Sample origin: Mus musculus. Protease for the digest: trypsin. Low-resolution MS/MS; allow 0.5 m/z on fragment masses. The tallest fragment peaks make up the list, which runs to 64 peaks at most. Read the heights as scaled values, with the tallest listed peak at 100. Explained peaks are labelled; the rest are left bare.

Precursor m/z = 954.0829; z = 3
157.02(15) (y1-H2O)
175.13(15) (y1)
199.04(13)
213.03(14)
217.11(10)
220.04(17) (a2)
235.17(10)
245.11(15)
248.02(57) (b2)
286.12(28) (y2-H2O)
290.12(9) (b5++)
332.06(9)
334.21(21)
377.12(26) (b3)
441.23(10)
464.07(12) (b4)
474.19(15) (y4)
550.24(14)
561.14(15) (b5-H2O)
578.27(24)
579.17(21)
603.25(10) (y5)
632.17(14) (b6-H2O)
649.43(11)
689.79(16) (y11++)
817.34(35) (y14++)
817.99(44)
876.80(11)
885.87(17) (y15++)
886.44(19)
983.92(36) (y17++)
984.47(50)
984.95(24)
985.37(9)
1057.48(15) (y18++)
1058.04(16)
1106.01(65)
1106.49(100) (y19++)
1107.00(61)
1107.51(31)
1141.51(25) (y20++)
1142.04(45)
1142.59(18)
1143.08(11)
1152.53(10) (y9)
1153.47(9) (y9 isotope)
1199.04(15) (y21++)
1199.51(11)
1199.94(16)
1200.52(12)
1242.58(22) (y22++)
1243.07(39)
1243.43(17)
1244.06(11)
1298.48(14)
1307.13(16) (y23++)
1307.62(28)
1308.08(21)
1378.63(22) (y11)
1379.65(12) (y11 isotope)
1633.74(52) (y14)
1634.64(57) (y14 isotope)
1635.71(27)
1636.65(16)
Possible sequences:
  SC(cam)ESDAPFPVHPGTPEC(cam)C(cam)TKEGLER [almost certain]
PTMs: carbamidomethylation on C2, carbamidomethylation on C17 and carbamidomethylation on C18
Calculated monoisotopic mass: 2859.2262 Da
Matched intensity: 47%
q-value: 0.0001
Source protein: Vitamin D-binding protein (Gc, P21614)
Protein positions: 95-119
Organism: Mus musculus
Order not shown by the fragments: S1-C2, P9-V10, P12-T14, P15-E16, C17-K20, G22-E24